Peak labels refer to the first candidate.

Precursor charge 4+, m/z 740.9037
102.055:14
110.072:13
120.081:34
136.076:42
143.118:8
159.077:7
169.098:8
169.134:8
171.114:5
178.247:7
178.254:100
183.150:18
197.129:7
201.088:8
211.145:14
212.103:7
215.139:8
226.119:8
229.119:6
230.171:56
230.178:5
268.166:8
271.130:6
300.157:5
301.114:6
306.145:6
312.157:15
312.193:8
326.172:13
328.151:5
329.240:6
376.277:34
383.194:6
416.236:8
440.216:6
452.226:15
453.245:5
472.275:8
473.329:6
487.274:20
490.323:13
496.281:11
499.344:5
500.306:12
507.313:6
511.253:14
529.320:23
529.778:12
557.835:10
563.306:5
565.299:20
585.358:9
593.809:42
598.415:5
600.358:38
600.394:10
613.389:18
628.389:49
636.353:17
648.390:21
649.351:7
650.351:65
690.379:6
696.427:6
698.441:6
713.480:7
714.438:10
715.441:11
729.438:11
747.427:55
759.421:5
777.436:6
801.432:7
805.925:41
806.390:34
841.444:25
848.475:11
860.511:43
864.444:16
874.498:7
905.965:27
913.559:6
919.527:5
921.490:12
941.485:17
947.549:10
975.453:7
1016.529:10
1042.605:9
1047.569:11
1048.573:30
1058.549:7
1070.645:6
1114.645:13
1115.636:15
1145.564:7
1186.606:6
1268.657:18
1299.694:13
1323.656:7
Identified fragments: 376.277 -> y1 +K[+229.1629], 490.323 -> y2 +N, 648.390 -> y4 +SA, 777.436 -> y5 +Q[+0.9840], 848.475 -> y6 +A, 947.549 -> y7 +V, 1115.636 -> y9 +PA, 416.236 -> b2 +[+229.1629]-AD, 487.274 -> b3 +A, 600.358 -> b4 +I, 747.427 -> b5 +F, 860.511 -> b6 +I, 1070.645 -> b8 +PI, 759.421 -> y5-H2O, 268.166 -> int. PAV, 300.157 -> int. DAI, 301.114 -> int. DNA, 326.172 -> int. PID, 440.216 -> int. PIDN, 511.253 -> int. PIDNA, 120.081 -> Imm-F, 230.171 -> whole tag
Peptide call: [+229.1629]-ADAIFIPIDNAVASAM[+15.9949]PAVAQ[+0.9840]SANK[+229.1629] [fairly confident, 90%] / [+229.1629]-ADAIFIP[+15.9949]IDNAVASAMPAVAQ[+0.9840]SANK[+229.1629] [doubtful, 5%]
Elemental formula: C125[13C]8H216N30[15N]2O41S
Precursor error: +4.3 ppm
Cleavages seen: 13 of 24
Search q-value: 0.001

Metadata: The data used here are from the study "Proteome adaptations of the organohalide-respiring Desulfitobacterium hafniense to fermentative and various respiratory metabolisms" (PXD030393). Origin (species): Desulfitobacterium hafniense DCB-2. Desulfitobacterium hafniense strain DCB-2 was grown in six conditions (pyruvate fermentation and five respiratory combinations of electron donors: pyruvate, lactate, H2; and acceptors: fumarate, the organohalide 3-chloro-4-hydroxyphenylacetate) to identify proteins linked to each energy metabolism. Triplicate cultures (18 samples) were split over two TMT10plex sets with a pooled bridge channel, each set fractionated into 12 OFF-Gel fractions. Experimental condition: strain: DCB-2; material: cells; extract: OFF-Gel peptide fraction; fraction: 01. Digest: trypsin. Instrument = Orbitrap Fusion Lumos; fragmentation = HCD.